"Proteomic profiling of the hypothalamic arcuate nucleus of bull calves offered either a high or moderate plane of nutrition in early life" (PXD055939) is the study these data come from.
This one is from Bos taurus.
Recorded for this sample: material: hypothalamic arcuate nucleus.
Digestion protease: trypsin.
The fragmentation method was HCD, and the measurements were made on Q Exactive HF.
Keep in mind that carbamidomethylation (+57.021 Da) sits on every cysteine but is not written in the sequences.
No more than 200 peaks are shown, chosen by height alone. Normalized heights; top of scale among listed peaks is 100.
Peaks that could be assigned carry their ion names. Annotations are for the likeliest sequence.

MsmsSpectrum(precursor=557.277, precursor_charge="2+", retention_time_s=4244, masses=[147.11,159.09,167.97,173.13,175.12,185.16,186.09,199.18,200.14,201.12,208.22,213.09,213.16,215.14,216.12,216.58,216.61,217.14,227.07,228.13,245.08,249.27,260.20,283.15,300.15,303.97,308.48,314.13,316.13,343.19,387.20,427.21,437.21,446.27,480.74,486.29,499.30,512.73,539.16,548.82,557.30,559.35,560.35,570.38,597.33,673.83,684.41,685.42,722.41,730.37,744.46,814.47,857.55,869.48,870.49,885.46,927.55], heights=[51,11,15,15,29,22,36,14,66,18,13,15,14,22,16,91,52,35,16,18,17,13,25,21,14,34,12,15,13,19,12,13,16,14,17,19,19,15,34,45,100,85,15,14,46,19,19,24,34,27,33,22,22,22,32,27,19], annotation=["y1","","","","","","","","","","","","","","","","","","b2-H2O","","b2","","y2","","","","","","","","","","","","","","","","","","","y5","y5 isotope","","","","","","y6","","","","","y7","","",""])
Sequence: EDFYGEILK
P(correct): 99%
Competing matches: -
Molecular formula: C52H76N10O17; Calculated mass: 1112.5390 Da; Explained intensity: 17%; Cleavages seen: 5 of 8; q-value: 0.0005; Source protein: Riboflavin kinase (RFK, F6R223); Stretches of unproven order: E1-D2, G5-I7